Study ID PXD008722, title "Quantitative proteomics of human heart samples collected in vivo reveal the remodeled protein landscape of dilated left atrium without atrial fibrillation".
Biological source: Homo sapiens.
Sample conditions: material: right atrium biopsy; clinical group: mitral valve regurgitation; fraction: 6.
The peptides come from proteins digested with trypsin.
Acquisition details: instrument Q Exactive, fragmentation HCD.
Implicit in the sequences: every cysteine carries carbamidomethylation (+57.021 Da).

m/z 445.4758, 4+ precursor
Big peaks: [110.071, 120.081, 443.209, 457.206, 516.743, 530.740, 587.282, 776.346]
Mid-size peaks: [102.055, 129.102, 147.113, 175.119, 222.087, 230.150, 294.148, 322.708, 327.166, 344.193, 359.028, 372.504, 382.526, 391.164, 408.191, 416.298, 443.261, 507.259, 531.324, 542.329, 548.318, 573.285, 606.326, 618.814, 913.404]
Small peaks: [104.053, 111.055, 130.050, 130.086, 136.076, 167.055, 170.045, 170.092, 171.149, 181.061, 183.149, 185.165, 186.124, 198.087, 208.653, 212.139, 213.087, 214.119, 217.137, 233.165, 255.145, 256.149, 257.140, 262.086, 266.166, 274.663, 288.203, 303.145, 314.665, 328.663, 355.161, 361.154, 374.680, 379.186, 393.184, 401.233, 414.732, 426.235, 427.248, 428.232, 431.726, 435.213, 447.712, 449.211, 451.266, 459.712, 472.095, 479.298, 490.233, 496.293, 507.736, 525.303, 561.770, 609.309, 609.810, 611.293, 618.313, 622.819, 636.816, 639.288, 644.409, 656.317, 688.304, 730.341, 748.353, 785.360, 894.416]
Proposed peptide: YREW(+3.99)HHFLVVNM(+15.99)K (probable, 90%)
Modifications: oxidation to kynurenine on W4 and oxidation on M12; Chemical formula: C82H119N23O20S; Monoisotopic mass: 1777.8722 Da; Error: +1.0 ppm; Intensity explained: 55%; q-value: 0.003; Protein match: Phosphatidylethanolamine-binding protein 1 (PEBP1, P30086); Neutral mass: 1777.874 Da
Matched peaks:
- b6²⁺, 457.206
- b7²⁺, 530.740
- imm H, 110.071
- imm F, 120.081
- b5, 776.346
- b8²⁺, 587.282
- y3, 408.191
- y4, 507.259
- y4-CH4SO, 443.261
- y1-H2O, 129.102
- y3-CH4SO, 344.193
- y2, 294.148
- imm E, 102.055
- b6, 913.404
- y1, 147.113
- y5, 606.326
- y2-CH4SO, 230.150
- y5-CH4SO, 542.329
- y3-NH3, 391.164
- b9²⁺, 636.816
- int NM(+15.99), 262.086
- imm Y, 136.076
- b4, 639.288
- a5, 748.353
- y1-NH3, 130.086
- imm M, 104.053
- int VN, 214.119
- int VN-CO, 186.124
- a4, 611.293
- b2-NH3, 303.145
- y4-NH3, 490.233
- int VNM(+15.99), 361.154
- b3, 449.211